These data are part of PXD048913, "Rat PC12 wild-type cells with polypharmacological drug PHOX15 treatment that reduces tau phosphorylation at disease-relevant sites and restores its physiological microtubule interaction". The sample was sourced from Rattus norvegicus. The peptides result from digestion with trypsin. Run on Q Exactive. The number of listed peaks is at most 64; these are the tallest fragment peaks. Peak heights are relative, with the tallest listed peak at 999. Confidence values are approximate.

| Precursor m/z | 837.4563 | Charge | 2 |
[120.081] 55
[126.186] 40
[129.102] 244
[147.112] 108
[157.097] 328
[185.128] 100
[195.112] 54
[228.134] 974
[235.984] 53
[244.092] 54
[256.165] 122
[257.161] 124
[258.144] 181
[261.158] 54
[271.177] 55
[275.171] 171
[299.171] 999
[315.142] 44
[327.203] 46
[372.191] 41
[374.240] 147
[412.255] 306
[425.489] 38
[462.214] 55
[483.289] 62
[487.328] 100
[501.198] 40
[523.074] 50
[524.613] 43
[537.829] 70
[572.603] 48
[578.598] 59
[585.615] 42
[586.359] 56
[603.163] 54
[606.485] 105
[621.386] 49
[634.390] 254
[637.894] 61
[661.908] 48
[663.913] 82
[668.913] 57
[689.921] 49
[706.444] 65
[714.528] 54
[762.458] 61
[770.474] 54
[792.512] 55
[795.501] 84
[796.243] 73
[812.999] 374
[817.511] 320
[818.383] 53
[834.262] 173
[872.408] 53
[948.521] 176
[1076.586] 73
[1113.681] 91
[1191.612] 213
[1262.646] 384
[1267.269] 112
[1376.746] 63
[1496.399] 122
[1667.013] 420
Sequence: [Carbamyl]-LAALADQWQFLVQK
Confidence: fairly confident, 90%
Precursor mass error: +2.6 ppm
Explained intensity: 62%
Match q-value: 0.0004
Order taken from the database: none
Assignments: b3 (299.171) | b2 (228.134) | y10 (1262.646) | b1 (157.097) | b4 (412.255) | y5 (634.390) | a1 (129.102) | y9 (1191.612) | y2-NH3 (258.144) | y7 (948.521) | y2 (275.171) | y3 (374.240) | y2-H2O (257.161) | internal AAL (256.165) | y1 (147.112) | y4 (487.328) | internal AL (185.128) | y8 (1076.586) | b5 (483.289) | y6 (762.458) | internal WQF (462.214) | F immonium (120.081) | a3 (271.177) | internal DQ (244.092) | internal FL (261.158) | internal AALA (327.203) | internal QW (315.142)